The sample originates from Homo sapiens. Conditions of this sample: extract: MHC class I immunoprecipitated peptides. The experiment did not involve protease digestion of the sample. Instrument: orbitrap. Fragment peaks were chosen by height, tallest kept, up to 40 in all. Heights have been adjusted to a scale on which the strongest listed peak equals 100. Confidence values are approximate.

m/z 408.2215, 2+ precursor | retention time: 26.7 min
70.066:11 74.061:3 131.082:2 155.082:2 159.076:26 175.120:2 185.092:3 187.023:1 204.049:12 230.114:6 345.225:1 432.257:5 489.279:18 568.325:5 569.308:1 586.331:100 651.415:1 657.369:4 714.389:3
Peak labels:
| m/z | ion |
|---|---|
| 175.120 | y1 |
| 345.225 | y3 |
| 432.257 | y4 |
| 489.279 | y5 |
| 586.331 | y6 |
| 657.369 | y7 |
| 714.389 | y8 |
| 159.076 | b2 |
| 230.114 | b3 |
| 568.325 | y6-H2O |
| 569.308 | y6-NH3 |
| 74.061 | a1 |
| 131.082 | a2 |
| 155.082 | PG internal |
| 70.066 | P immonium |
Interpretation: TGAPGSLGR
Est. probability: 99%
Runners-up: nothing close
Molecular formula: C33H58N12O12 | Calculated monoisotopic mass: 814.4297 Da | Precursor error: -1.6 ppm | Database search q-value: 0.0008 | Source protein: G protein-regulated inducer of neurite outgrowth 1 (GPRIN1, Q7Z2K8) | Protein positions: 336-344 | Species: Homo sapiens | Neutral mass: 814.428 Da | Residues whose order the peaks leave open: L7-G8